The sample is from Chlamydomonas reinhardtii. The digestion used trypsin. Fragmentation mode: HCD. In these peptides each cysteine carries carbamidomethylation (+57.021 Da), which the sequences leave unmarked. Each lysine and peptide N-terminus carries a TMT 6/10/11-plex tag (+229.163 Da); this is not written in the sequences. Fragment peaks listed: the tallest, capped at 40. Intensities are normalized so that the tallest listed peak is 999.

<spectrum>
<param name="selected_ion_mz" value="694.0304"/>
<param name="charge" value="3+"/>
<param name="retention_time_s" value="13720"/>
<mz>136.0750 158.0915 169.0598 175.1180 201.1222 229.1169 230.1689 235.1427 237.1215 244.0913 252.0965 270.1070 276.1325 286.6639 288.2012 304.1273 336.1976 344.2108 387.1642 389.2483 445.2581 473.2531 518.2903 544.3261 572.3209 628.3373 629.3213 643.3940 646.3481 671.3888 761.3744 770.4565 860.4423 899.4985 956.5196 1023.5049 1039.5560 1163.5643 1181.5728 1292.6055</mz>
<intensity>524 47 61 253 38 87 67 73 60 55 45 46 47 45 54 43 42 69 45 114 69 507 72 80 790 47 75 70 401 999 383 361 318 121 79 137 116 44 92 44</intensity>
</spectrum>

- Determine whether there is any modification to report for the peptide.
  None.

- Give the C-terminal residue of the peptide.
  Arginine, symbol R.

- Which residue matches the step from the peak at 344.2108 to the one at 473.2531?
  The gap amounts to 129.0423; the matching residue is glutamate (E) at residue mass 129.0426.

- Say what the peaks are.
  * 175.12 = y_1
* 288.20 = y_2
* 389.25 = y_3
* 518.29 = y_4
* 646.35 = y_5
* 761.37 = y_6
* 860.44 = y_7
* 1023.50 = y_8
* 1181.57 = y_10
* 344.21 = b_1
* 473.25 = b_2
* 572.32 = b_3
* 671.39 = b_4
* 770.46 = b_5
* 899.50 = b_6
* 956.52 = b_7
* 158.09 = y_1-NH3
* 628.34 = y_5-H2O
* 629.32 = y_5-NH3
* 1163.56 = y_10-H2O
* 1292.61 = y_11-H2O
* 1039.56 = b_8-H2O
* 445.26 = a_2
* 544.33 = a_3
* 643.39 = a_4
* 201.12 = internal EV-CO
* 229.12 = internal EV
* 244.09 = internal DQ
* 136.08 = immonium Y
* 230.17 = whole tag

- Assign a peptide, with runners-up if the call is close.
  NEVVVEGTYVDQETIR
Match confidence: very high

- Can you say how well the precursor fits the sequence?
  The m/z should be 694.0302 in theory, so the error is +0.3 ppm.

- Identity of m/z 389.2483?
  It is y_3 at m/z 389.2483: the last 3 residues (TIR), charge 1+.